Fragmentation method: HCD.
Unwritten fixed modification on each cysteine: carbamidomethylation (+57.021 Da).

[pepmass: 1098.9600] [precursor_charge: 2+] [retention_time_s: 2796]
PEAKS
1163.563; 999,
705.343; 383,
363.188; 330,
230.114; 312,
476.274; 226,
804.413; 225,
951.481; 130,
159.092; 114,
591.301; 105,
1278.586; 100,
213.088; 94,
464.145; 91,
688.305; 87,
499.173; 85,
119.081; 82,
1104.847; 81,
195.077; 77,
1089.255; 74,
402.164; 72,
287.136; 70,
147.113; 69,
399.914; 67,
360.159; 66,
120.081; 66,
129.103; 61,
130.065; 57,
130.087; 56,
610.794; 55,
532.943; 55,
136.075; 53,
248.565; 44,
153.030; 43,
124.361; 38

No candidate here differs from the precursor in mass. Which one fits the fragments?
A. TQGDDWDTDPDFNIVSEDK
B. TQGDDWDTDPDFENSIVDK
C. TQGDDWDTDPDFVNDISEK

C
Number of matched b and y ions: 8 for A, 8 for B and 12 for C.

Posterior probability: 99%
Fragment ions:
F immonium 120.081
y1-H2O+ 129.103
y1-NH3+ 130.087
y1+ 147.113
W immonium 159.092
b2-NH3+ 213.088
b2+ 230.114
b3+ 287.136
int(PDF) 360.159
y3+ 363.188
b4+ 402.164
y4+ 476.274
y5+ 591.301
y6+ 705.343
y7+ 804.413
y8+ 951.481
y10+ 1163.563
y11+ 1278.586